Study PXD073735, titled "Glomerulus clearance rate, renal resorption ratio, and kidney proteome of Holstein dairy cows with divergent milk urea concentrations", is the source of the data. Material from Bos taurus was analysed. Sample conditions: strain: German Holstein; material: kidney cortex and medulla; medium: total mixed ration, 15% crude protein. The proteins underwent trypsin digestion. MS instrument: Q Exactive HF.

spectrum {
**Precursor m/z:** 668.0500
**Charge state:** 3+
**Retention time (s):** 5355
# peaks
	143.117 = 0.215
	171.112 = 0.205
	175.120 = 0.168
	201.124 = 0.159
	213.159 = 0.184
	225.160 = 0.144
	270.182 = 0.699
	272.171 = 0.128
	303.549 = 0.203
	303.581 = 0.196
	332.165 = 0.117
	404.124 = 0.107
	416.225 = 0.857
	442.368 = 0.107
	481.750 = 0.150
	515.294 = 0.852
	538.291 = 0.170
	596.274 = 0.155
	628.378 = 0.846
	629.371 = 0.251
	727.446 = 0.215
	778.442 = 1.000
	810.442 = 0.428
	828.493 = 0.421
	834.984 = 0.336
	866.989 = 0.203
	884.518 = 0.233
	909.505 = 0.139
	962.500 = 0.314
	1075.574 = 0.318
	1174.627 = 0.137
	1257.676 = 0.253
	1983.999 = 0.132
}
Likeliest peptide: GLVLPM[Oxidation]ALELVTVLVGSPR and a sodium ion in place of a proton (+21.982 Da), position not fixed by the fragments
Match confidence: 0.85
Other contenders: none
Protein's organism: Bos taurus
Precursor neutral mass: 2001.128 Da
Assigned peaks: 175.120 [y1] | 272.171 [y2] | 416.225 [y4] | 515.294 [y5] | 628.378 [y6] | 727.446 [y7] | 828.493 [y8] | 810.442 [y15^2] | 866.989 [y16^2] | 171.112 [b2] | 270.182 [b3] | 962.500 [b9] | 1075.574 [b10] | 778.442 [y15-CH4SO^2] | 834.984 [y16-CH4SO^2] | 143.117 [a2] | 201.124 [internal-VT] | 213.159 [internal-LV] | 332.165 [internal-M[Oxidation]AL]